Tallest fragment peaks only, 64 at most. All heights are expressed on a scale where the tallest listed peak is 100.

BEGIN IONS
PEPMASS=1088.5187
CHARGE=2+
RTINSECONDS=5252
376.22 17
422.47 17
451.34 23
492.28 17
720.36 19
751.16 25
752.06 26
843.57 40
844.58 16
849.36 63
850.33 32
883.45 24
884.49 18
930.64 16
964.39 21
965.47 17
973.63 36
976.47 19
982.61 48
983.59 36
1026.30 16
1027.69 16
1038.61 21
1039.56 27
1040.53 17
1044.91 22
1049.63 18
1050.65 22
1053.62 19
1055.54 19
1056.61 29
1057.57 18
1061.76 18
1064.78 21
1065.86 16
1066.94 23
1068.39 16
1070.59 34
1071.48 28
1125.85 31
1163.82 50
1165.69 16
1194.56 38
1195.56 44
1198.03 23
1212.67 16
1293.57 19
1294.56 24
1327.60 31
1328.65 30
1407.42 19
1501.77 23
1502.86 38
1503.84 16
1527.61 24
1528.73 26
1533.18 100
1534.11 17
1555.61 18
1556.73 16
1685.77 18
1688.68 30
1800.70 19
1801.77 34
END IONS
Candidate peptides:
  [+304.2071]-ALC[+57.0215]SFVTEDEVEWMR [99%]
Mods: a TMTpro tag on the N-terminus and carbamidomethylation on C3
Molecular formula: C89[13C]7H147N21[15N]2O30S2
Calculated monoisotopic mass: 2175.0301 Da
Precursor mass error: -3.3 ppm
Cleavages seen: 9 of 14
Source protein: Small ribosomal subunit protein uS9m (MRPS9, P82933)
Residues: 351-365
Organism: Homo sapiens
Precursor neutral mass: 2175.023 Da
Marked peaks: 492.28 is y_3, 720.36 is y_5, 849.36 is y_6, 964.39 is y_7, 1194.56 is y_9, 1293.57 is y_10, 1527.61 is y_12, 1800.70 is y_14, 376.22 is b_1, 883.45 is b_5, 982.61 is b_6, 1212.67 is b_8, 1327.60 is b_9, 1555.61 is b_11, 1055.54 is a_7, 850.33 is y_6+i, 983.59 is b_6+i, 1328.65 is b_9+i, 1528.73 is y_12+i, 1556.73 is b_11+i

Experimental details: Species: Homo sapiens. Sample details: material: retina (macular punch inferior to fovea); mixed in multiplex: post-mortem interval 12 h and 18 h, 7 donors; fraction: high pH fraction 22% acetonitrile. Protease: trypsin. Instrument used: Orbitrap Eclipse. Fragmentation used: CID. The fragment scans are low resolution (about ±0.5 m/z).